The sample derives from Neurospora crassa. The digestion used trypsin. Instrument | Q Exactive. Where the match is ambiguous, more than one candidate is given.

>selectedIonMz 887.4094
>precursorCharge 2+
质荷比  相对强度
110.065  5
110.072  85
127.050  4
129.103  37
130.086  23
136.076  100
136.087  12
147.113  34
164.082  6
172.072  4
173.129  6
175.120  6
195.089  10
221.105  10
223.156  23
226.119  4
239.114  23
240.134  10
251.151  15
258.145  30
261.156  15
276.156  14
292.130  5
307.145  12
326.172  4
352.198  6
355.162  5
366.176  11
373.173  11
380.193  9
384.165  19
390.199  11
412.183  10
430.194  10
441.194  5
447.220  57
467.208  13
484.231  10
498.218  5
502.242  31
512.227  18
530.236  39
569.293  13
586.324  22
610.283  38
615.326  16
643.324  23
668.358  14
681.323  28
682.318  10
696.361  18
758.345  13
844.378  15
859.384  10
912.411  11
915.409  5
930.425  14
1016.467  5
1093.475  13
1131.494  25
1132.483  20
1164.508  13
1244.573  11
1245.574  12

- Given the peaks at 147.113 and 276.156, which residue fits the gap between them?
  The interval measures 129.043 and matches glutamate (E), residue mass 129.043.

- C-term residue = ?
  Lysine [K].

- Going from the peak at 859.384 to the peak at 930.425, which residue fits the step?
  Between the peaks lies a gap of 71.041, matching alanine (A), for which the residue mass is 71.037.

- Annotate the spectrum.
  147.113 is y1 +K; 276.156 is y2 +E; 390.199 is y3 +N; 447.220 is y4 +G; 610.283 is y5 +Y; 681.323 is y6 +A; 844.378 is y7 +Y; 915.409 is y8 +A; 1016.467 is y9 +T; 1131.494 is y10 +D; 1244.573 is y11 +I; 292.130 is b3 +AGY; 530.236 is b5 +TH; 643.324 is b6 +I; 758.345 is b7 +D; 859.384 is b8 +T; 430.194 is b8 2+; 930.425 is b9 +A; 1093.475 is b10 +Y; 129.103 is y1-H2O; 130.086 is y1-NH3; 258.145 is y2-H2O; 373.173 is y3-NH3; 682.318 is y12-H2O 2+; 512.227 is b5-H2O; 912.411 is b9-H2O; 502.242 is a5; 615.326 is a6; 172.072 is GN internal; 221.105 is TH-H2O internal; 223.156 is HI-CO internal; 239.114 is TH internal; 251.151 is HI internal; 352.198 is THI internal; 366.176 is HID internal; 110.072 is immonium H; 136.076 is immonium Y; 1245.574 is y11 isotope

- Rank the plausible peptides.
  AGYTHIDTAYAYGNEK - confident